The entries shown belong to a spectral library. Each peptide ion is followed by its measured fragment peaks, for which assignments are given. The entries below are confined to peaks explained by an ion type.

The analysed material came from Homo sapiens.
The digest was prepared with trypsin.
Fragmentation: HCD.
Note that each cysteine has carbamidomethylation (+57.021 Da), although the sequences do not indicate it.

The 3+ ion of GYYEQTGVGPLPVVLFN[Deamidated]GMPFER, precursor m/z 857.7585
183.150 5 int(PL-28)
185.165 7 int(VL-28)
193.098 6 a2
197.129 28 int(PV)
211.145 3 int(PL)
213.160 5 int(VL)
217.134 5 int(PF-28)
221.092 7 b2
245.127 3 int(PF)
258.147 2 int(TGV)
265.118 3 int(YE-28)
268.166 4 int(GPL)
293.113 15 int(YE)
296.197 24 int(PVV)
327.133 3 int(YY)
374.169 4 int(PFE)
384.155 5 b3
513.202 10 b4
531.258 19 y4-17
548.286 49 y4
679.320 15 y5
736.345 94 y6
834.349 6 y7-17
851.373 93 y7
881.383 7 b8-17
898.399 13 b8
980.435 6 y8-18
998.444 100 y8
1111.527 40 y9
1165.558 15 b11
1210.594 26 y10
1406.709 13 y12
1407.720 17 y12+i
Confidence in the match: 0.99